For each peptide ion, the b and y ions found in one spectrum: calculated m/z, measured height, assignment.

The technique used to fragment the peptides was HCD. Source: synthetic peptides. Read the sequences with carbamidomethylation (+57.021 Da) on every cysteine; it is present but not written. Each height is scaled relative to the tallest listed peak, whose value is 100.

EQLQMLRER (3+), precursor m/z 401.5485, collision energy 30
175.119	13	y1
230.635	3	y3²⁺
258.108	2	b2
287.177	10	y4²⁺
304.162	4	y2
352.697	51	y5²⁺
416.727	66	y6²⁺
473.269	100	y7²⁺
537.298	8	y8²⁺
573.347	1	y4
704.387	2	y5

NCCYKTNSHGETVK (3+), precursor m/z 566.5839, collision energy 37
147.113	100	y1
246.181	22	y2
275.081	47	b2
335.680	24	y6²⁺
347.229	25	y3
379.196	14	y7²⁺
435.112	23	b3
436.217	4	y8²⁺
476.271	6	y4
486.741	30	y9²⁺
533.293	73	y5
550.788	34	y10²⁺
611.740	4	b10²⁺
632.320	35	y11²⁺
670.352	28	y6
676.261	12	b11²⁺
712.335	44	y12²⁺
757.384	22	y7
792.351	14	y13²⁺
871.427	29	y8
972.474	56	y9
1100.569	17	y10

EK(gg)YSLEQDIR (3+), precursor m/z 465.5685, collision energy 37
175.119	33	y1
288.203	100	y2
372.188	7	b2
403.230	18	y3
531.289	28	y4
535.251	4	b3
622.283	2	b4
660.331	25	y5
735.367	2	b5
773.415	4	y6
860.447	2	y7

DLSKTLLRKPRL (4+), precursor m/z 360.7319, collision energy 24
229.118	4	b2
332.894	2	y8³⁺
335.230	1	y5²⁺
375.592	3	y9³⁺
385.256	1	y3
391.772	12	y6²⁺
404.603	100	y10³⁺
442.298	17	y11³⁺
448.314	7	y7²⁺
498.837	32	y8²⁺
562.885	2	y9²⁺
606.401	3	y10²⁺

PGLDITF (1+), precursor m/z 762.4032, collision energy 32
155.081	17	b2
166.086	9	y1
267.134	6	y2
268.166	19	b3
383.193	100	b4
496.277	19	b5
597.324	7	b6